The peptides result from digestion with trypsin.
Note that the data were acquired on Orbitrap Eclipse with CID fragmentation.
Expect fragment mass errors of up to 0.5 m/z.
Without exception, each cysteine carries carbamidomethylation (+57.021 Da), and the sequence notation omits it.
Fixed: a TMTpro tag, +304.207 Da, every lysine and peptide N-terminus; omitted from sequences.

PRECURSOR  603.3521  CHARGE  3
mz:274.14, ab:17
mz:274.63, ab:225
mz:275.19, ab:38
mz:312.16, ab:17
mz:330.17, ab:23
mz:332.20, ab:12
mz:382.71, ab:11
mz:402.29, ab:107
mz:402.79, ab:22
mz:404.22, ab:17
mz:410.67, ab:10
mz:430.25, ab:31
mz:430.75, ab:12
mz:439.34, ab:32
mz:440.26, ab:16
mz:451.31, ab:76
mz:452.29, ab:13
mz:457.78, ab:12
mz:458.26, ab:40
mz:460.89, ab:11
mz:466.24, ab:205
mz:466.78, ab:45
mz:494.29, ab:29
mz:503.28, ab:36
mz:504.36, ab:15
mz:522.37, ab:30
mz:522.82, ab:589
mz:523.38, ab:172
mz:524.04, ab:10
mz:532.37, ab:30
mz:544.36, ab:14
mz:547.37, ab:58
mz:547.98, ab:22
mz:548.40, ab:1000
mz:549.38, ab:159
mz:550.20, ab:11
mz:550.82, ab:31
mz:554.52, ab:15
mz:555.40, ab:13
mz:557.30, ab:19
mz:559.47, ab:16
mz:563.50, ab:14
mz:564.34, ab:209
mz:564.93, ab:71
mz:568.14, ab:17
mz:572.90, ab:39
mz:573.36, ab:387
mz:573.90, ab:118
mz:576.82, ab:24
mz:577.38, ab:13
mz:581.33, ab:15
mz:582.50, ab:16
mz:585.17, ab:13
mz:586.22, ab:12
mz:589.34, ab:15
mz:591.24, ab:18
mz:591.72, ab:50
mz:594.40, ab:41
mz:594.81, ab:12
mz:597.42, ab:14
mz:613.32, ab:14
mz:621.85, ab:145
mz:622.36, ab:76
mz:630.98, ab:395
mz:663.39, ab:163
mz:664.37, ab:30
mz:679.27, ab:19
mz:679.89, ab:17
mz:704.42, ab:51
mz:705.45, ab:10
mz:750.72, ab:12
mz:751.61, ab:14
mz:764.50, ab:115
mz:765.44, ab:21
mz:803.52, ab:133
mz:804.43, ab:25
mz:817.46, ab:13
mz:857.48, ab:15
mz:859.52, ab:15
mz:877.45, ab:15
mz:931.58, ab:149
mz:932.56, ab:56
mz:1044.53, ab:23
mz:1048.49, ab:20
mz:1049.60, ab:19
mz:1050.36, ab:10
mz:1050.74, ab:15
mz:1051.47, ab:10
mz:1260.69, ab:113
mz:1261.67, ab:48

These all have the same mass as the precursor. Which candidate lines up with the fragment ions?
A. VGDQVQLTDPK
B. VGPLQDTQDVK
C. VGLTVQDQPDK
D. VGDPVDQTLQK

Candidate A: VGDQVQLTDPK.

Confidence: 0.99
Assignments: {"y(1)+": 451.31, "y(2)+": 548.40, "y(2)++": 274.63, "y(3)+": 663.39, "y(4)+": 764.50, "y(5)++": 439.34, "y(6)++": 503.28, "b(4)+": 704.42, "b(5)+": 803.52, "b(5)++": 402.29, "b(6)+": 931.58, "b(6)++": 466.24, "b(7)+": 1044.53, "b(7)++": 522.82, "b(8)++": 573.36, "b(9)+": 1260.69, "b(9)++": 630.98, "y(5)-H2O++": 430.25, "y(6)-H2O++": 494.29, "b(8)-H2O++": 564.34, "b(9)-H2O++": 621.85, "y(1)+ 13C": 452.29, "y(2)+ 13C": 549.38, "y(3)+ 13C": 664.37, "b(4)+ 13C": 705.45, "y(4)+ 13C": 765.44, "b(5)+ 13C": 804.43, "b(6)+ 13C": 932.56, "b(9)+ 13C": 1261.67}